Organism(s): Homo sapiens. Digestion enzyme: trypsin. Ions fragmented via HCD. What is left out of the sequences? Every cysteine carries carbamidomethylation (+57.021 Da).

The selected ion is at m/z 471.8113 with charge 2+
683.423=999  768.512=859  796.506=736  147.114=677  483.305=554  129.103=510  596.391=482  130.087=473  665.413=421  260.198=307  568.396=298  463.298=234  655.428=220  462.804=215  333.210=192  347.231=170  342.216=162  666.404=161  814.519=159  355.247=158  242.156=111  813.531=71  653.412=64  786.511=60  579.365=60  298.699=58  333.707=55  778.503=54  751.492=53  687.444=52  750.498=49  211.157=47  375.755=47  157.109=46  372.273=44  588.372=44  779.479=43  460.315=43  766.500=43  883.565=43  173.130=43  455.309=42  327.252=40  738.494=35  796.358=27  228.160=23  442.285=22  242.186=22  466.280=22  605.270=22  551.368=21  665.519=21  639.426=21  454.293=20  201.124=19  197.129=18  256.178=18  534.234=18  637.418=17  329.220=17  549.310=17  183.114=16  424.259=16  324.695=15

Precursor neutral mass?
Taking the proton mass 1.00728 off the m/z and then multiplying by 2 gives 941.608 Da.

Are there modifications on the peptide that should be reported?
Modifications to report: none.

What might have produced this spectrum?
1. RVVQLSLK	0.99

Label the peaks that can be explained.
129.10,y1-H2O
130.09,y1-NH3
147.11,y1
173.13,internal-LS-CO
183.11,internal-LS-H2O
201.12,internal-LS
242.16,b4++
242.19,y2-H2O
256.18,b2
260.20,y2
298.70,b5++
327.25,a3
329.22,y3-H2O
333.21,b6-H2O++
342.22,b6++
347.23,y3
355.25,b3
455.31,a4
460.32,y4
462.80,p-H2O++
463.30,p-NH3++
466.28,b4-NH3
483.31,b4
568.40,a5
579.37,b5-NH3
588.37,y5
596.39,b5
655.43,a6
665.41,b6-H2O
683.42,b6
687.44,y6
768.51,a7
778.50,b7-H2O
779.48,b7-NH3
786.51,y7
796.51,b7

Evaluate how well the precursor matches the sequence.
The m/z should be 471.8084 in theory, so the error is +6.2 ppm.